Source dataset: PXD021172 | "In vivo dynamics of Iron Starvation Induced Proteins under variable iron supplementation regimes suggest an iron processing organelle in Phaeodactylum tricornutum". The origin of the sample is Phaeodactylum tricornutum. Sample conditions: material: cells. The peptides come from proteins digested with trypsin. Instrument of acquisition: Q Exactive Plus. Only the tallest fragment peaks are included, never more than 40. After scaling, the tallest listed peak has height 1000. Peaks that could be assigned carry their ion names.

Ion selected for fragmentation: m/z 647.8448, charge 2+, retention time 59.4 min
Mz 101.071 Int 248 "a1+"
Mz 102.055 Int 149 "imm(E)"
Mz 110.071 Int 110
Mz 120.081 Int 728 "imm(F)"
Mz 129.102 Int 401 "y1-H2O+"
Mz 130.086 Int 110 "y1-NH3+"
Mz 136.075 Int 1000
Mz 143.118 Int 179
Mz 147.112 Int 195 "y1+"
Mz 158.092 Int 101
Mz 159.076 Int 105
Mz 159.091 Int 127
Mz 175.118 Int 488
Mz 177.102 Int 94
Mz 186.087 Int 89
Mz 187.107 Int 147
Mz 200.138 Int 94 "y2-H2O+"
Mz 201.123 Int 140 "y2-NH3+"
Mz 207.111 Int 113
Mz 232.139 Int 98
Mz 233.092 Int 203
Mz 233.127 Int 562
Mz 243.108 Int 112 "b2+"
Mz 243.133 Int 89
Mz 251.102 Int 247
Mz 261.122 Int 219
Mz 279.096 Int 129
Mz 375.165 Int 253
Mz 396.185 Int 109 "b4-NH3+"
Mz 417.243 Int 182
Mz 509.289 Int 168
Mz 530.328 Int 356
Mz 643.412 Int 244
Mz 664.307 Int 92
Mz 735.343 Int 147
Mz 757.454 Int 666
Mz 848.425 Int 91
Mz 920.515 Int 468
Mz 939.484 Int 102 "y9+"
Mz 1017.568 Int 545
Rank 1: QNLGAELGFFAK
Certainty: high
Modified residues: none
Elemental formula: C60H91N15O17
Monoisotopic mass: 1293.6717 Da
Mass error: +2.6 ppm
Intensity explained: 25%
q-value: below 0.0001
Source protein: Alanine--tRNA ligase (PTTT1_LOCUS14719, A0A8J9T9Q1)
Position in protein: 149-160
Residues the ladder does not order: Q1-N2, G4-A11